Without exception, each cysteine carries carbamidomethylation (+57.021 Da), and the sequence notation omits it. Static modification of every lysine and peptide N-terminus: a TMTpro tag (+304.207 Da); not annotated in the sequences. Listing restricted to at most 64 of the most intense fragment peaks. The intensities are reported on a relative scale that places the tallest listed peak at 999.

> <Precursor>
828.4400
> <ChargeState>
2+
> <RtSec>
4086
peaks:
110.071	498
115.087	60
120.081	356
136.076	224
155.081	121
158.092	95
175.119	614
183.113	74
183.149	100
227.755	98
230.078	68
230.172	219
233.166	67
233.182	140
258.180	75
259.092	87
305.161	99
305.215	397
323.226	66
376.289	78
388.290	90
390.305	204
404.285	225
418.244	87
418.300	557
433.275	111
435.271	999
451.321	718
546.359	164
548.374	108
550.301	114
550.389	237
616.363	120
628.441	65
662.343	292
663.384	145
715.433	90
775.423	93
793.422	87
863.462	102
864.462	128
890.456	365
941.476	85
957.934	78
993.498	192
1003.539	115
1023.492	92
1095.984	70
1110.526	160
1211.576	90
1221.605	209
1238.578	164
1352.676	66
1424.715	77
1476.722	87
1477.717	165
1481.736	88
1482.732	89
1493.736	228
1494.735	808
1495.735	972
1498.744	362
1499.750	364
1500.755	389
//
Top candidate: LQSCAEIDLFR - 99%
Modified residues: only the fixed ones
Calculated monoisotopic mass: 1654.8673 Da
Bonds covered: 9 of 10
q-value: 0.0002
Protein match: Kelch-like protein 26 (KLHL26, Q53HC5)
Residues: 218-228
Organism: Homo sapiens
Measured neutral mass: 1654.865 Da
Order not fixed by the main ion series: L9-F10
Fragment annotation: 175.119 -> y1 | 435.271 -> y3 | 550.301 -> y4 | 663.384 -> y5 | 863.462 -> y7 | 1023.492 -> y8 | 1110.526 -> y9 | 1238.578 -> y10 | 418.300 -> b1 | 546.359 -> b2 | 793.422 -> b4 | 864.462 -> b5 | 993.498 -> b6 | 1221.605 -> b8 | 1481.736 -> b10 | 158.092 -> y1-NH3 | 305.161 -> y2-NH3 | 418.244 -> y3-NH3 | 616.363 -> b3-NH3 | 775.423 -> b4-H2O | 390.305 -> a1 | 120.081 -> imm. F | 305.215 -> tag ion | 1482.732 -> b10 iso1

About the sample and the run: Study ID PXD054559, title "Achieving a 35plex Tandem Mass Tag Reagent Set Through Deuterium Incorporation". The specimen is from Homo sapiens. For digestion, trypsin was used. Fragmentation technique: HCD.